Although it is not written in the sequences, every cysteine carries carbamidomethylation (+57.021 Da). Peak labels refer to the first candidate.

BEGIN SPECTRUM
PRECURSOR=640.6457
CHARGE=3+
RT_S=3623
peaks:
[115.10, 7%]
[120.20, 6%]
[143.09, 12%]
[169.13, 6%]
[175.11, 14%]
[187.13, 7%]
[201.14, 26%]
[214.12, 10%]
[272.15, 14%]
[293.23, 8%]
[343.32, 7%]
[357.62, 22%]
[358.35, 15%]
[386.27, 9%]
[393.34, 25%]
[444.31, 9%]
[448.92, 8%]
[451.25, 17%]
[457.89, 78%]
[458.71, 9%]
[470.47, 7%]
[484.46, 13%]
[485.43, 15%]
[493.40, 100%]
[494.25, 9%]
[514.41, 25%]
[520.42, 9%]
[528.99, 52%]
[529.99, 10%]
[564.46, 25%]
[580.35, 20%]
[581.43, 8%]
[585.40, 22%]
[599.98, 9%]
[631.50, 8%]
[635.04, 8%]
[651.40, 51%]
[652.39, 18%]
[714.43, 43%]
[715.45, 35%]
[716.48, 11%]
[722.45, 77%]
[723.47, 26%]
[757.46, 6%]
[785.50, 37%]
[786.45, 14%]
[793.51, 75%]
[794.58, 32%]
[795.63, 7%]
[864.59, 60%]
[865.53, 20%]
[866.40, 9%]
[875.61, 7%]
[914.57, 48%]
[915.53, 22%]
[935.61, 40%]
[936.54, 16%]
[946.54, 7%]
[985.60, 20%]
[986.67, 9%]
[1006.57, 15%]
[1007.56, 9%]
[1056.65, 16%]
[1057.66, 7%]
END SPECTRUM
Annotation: 175.11 -> y1; 451.25 -> y3; 580.35 -> y4; 651.40 -> y5; 722.45 -> y6; 793.51 -> y7; 864.59 -> y8; 935.61 -> y9; 1006.57 -> y10; 386.27 -> b4; 514.41 -> b5; 585.40 -> b6; 293.23 -> b6++; 714.43 -> b7; 785.50 -> b8; 393.34 -> b8++; 914.57 -> b9; 457.89 -> b9++; 985.60 -> b10; 493.40 -> b10++; 1056.65 -> b11; 528.99 -> b11++; 564.46 -> b12++; 599.98 -> b13++; 448.92 -> b9-H2O++; 484.46 -> b10-H2O++; 757.46 -> a8; 635.04 -> p-H2O+++; 120.20 -> Imm-F; 581.43 -> y4 13C; 652.39 -> y5 13C; 723.47 -> y6 13C; 786.45 -> b8 13C; 794.58 -> y7 13C; 865.53 -> y8 13C; 915.53 -> b9 13C; 936.54 -> y9 13C; 986.67 -> b10 13C; 1007.56 -> y10 13C; 1057.66 -> b11 13C
Candidate peptides:
* RSAAQAEAEAAAAAAEFER 99%
Mods: none
Elemental formula: C79H126N26O30
Share of listed intensity explained: 80%
Bond coverage: 14 of 18
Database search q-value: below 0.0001
Protein: DnaJ domain-containing protein (TGME49_313400, A0A125YKK9)
Position in protein: 92-110
Observed mass: 1918.915 Da
Stretches of unproven order: R1-A4, F17-E18

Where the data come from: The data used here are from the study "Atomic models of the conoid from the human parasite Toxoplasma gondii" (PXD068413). Sampled organism(s): Toxoplasma gondii. Cryo-EM structures of the Toxoplasma gondii conoid complexes were determined and conoid proteins identified. Proteomics of isolated conoid preparations (gel-separated, pooled sections) supported protein identification; a single run is deposited. The protease here was trypsin. The instrument used was Orbitrap Eclipse. MS2 resolution: low (0.5 m/z tolerance).